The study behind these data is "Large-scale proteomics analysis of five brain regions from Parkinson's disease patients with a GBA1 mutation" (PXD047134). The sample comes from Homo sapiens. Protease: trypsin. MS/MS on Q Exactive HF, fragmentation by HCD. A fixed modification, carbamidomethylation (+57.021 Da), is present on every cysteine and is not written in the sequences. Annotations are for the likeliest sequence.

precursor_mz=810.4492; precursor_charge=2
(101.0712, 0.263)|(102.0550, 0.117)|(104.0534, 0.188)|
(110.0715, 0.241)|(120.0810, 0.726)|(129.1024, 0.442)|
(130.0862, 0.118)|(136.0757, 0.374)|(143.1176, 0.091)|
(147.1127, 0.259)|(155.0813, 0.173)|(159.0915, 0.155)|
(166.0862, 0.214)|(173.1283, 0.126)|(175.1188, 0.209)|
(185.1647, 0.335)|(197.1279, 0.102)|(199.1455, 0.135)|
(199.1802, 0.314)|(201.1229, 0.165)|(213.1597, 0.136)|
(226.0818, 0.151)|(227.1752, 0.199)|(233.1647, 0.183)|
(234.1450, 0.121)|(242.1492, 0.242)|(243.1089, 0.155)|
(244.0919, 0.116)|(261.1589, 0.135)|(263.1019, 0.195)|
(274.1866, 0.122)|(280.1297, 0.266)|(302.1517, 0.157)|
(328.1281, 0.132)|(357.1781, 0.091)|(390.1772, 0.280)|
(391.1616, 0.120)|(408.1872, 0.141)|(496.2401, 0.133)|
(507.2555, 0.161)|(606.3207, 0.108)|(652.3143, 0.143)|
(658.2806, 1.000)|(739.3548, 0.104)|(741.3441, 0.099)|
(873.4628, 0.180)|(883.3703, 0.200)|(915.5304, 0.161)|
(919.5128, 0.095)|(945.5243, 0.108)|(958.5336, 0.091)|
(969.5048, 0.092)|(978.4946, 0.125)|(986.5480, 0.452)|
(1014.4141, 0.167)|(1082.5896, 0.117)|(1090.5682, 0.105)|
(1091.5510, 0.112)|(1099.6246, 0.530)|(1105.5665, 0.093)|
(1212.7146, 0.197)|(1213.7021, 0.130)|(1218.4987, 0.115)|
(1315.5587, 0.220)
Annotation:
y1+	166.09
y2+	280.13
y3+	408.19
b8+	873.46
b9+	986.55
b10+	1099.62
b11+	1212.71
y2-NH3+	263.10
y3-H2O+	390.18
y3-NH3+	391.16
b9-NH3+	969.50
b10-NH3+	1082.59
imm Q	101.07
imm F	120.08
Match: KLFNGQQGIIIQNF
Estimated confidence: 90%
PTMs: none
Calculated monoisotopic mass: 1618.8831 Da
Precursor mass error: +0.4 ppm
Intensity explained: 30%
Bonds covered: 6 of 13
Protein match: Neuronal growth regulator 1 (NEGR1, Q7Z3B1)
Residues: 263-276
Protein's organism: Homo sapiens
Measured neutral mass: 1618.884 Da
Specificity: one end was not made by the enzyme